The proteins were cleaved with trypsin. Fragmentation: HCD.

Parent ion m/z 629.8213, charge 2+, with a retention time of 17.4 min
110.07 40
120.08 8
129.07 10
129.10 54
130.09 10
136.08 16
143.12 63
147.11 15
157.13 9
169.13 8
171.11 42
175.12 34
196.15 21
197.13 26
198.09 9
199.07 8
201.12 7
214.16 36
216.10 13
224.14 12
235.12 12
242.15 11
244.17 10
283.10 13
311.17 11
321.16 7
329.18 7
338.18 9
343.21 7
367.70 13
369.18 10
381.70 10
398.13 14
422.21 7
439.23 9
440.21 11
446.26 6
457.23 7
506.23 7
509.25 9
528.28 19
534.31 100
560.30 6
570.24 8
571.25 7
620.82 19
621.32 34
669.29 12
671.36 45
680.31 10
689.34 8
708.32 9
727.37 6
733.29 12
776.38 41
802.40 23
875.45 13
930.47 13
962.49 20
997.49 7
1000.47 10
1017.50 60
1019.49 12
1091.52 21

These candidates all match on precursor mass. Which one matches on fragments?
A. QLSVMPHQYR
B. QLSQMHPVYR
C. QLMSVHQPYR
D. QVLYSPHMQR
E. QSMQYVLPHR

The peptide is QLSQMHPVYR (B). The b and y ions that match come to 7 for A, 10 for B, 5 for C, 1 for D and 2 for E.

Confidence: 99%
Peak labels:
| m/z | ion |
|---|---|
| 175.12 | y1 |
| 338.18 | y2 |
| 534.31 | y4 |
| 671.36 | y5 |
| 802.40 | y6 |
| 930.47 | y7 |
| 1017.50 | y8 |
| 509.25 | y8^2+ |
| 242.15 | b2 |
| 329.18 | b3 |
| 321.16 | y2-NH3 |
| 457.23 | y7-NH3^2+ |
| 1000.47 | y8-NH3 |
| 224.14 | b2-H2O |
| 311.17 | b3-H2O |
| 439.23 | b4-H2O |
| 571.25 | b5-NH3 |
| 708.32 | b6-NH3 |
| 214.16 | a2 |
| 620.82 | prec-H2O^2+ |
| 621.32 | prec-NH3^2+ |
| 169.13 | int. PV-CO |
| 197.13 | int. PV |
| 198.09 | int. SQ-H2O |
| 201.12 | int. LS |
| 216.10 | int. SQ |
| 235.12 | int. HP |
| 110.07 | immonium H |
| 136.08 | immonium Y |